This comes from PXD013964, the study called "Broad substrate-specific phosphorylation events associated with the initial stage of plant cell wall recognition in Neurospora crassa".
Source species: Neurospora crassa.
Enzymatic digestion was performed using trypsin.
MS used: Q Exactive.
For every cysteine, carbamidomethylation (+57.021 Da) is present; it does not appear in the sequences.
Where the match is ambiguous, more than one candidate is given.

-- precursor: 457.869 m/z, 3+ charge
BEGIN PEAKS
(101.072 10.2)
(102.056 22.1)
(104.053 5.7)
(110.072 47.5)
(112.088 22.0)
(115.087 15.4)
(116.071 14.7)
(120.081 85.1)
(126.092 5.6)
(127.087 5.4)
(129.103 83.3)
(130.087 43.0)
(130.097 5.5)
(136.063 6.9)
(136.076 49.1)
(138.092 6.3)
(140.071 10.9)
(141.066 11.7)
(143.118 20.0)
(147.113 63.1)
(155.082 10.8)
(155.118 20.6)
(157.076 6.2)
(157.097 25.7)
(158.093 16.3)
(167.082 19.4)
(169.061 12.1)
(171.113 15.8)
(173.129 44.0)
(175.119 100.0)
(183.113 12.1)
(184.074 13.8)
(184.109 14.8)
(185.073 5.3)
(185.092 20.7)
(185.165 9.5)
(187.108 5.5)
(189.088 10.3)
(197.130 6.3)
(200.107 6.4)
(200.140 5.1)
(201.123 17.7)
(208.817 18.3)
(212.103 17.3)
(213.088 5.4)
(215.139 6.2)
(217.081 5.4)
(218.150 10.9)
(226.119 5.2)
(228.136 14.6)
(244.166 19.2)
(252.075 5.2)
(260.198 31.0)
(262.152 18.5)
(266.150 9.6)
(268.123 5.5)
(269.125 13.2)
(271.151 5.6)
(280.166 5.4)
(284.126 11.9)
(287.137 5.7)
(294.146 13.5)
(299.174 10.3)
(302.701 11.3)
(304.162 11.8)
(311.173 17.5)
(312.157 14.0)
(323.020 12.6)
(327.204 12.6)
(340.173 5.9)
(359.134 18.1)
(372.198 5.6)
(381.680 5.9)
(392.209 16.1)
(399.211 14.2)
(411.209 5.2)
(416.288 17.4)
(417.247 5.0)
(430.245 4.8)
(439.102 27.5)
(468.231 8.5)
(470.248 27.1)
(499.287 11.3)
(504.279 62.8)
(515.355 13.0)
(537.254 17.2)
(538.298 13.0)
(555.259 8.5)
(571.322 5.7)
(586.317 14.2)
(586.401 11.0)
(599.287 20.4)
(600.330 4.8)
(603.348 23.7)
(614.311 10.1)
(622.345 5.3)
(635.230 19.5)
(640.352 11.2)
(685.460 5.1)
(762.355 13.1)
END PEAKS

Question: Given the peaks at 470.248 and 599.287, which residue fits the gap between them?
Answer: Observed 129.039, residue mass 129.043, matched to glutamate (E).

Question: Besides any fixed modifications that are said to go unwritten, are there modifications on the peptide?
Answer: Yes, specifically phosphorylation on S3.

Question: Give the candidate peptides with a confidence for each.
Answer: SLS[Phospho]EIYEAHSR [highly likely, 95%]

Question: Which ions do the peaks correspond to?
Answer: 102.056: imm. E; 110.072: imm. H; 112.088: imm. R-17; 136.076: imm. Y; 158.093: y(1)-17; 173.129: a(2); 175.119: y(1); 183.113: b(2)-18; 200.107: y(3)^2; 201.123: b(2); 262.152: y(2); 381.680: y(6)^2; 399.211: y(3); 470.248: y(4); 537.254: y(9)-98^2; 599.287: y(5); 762.355: y(6)